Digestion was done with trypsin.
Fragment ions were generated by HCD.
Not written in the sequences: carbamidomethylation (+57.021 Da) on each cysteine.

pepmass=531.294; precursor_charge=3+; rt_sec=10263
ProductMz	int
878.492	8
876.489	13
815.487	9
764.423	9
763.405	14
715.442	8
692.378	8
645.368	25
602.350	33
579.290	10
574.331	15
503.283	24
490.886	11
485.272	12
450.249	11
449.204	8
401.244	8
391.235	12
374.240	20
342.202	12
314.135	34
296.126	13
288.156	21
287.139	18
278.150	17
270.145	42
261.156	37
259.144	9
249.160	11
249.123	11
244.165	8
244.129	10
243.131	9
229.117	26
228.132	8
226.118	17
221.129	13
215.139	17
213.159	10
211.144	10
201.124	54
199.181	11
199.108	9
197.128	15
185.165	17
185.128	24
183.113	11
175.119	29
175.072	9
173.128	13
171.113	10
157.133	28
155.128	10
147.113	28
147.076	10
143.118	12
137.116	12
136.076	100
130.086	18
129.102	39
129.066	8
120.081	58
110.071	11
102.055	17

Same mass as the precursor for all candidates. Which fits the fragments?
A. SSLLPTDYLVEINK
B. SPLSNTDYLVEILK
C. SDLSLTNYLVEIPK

Select A (SSLLPTDYLVEINK).

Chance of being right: 0.99
Annotated peaks:
imm E 102.055
y1-H2O 129.102
y1-NH3 130.086
imm Y 136.076
a2 147.076
y1 147.113
b2 175.072
y2-NH3 244.129
y2 261.156
b3-H2O 270.145
b3 288.156
internal-PTD-H2O 296.126
internal-PTD 314.135
internal-LVE 342.202
y3 374.240
b4 401.244
y4-H2O 485.272
y4 503.283
y5 602.350
y6 715.442
y7 878.492